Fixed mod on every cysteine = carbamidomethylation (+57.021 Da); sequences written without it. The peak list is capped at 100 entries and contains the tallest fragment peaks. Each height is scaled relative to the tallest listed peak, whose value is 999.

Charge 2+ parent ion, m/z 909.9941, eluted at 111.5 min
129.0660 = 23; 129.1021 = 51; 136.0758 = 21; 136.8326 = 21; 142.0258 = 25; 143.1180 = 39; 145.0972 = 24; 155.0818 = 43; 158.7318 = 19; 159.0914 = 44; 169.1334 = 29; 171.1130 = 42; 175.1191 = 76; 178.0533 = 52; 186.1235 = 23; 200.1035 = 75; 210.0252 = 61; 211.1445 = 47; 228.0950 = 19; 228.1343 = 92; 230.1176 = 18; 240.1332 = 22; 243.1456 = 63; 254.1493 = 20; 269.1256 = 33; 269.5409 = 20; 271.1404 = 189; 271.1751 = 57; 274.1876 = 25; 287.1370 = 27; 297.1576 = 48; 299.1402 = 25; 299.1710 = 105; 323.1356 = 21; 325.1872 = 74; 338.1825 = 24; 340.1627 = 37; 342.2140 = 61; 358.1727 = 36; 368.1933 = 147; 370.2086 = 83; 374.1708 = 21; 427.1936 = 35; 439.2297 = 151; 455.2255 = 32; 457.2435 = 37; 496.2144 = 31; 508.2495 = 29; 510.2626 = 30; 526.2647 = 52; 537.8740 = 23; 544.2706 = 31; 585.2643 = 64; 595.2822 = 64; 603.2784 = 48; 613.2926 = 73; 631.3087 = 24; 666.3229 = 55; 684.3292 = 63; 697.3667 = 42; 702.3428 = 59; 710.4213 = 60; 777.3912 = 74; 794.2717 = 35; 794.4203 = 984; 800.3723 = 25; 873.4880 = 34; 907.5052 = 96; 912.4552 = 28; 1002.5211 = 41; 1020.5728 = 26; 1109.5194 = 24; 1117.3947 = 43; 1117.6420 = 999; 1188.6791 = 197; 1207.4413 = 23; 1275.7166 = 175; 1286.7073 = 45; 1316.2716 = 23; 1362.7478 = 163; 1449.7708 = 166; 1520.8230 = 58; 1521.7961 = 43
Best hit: VAGAASSSAPIIPPYVYR
Conf.: 0.99
Modifications: none
Chemical formula: C84H131N21O24
Theoretical neutral mass: 1817.9676 Da
Precursor mass error: +3.3 ppm
Explained intensity: 70%
Bonds covered: 13 of 17
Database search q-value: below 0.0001
Order not fixed by the main ion series: V1-A2, P10-I11, P14-V16
What each peak is: internal AG (129.0660); immonium Y (136.0758); a2+ (143.1180); b2+ (171.1130); y1+ (175.1191); internal AGA (200.1035); internal PI (211.1445); b3+ (228.1343); internal AGAA (271.1404); a4+ (271.1751); internal GAAS (287.1370); b4+ (299.1710); y2+ (338.1825); a5+ (342.2140); b5+ (370.2086); b6-H2O+ (439.2297); b6+ (457.2435); b7-H2O+ (526.2647); b7+ (544.2706); b8-H2O+ (613.2926); b8+ (631.3087); b9-H2O+ (684.3292); y5+ (697.3667); b9+ (702.3428); y6-NH3+ (777.3912); y6+ (794.4203); y7+ (907.5052); y9+ (1117.6420); y10+ (1188.6791); y11+ (1275.7166); y12+ (1362.7478); y13+ (1449.7708); y14+ (1520.8230)

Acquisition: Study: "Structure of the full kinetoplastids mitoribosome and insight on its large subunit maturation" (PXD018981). Species listed for the study: Leishmania tarentolae and Trypanosoma cruzi cruzi. Protease used: trypsin. Spectra were acquired by HCD fragmentation; the instrument was Q Exactive.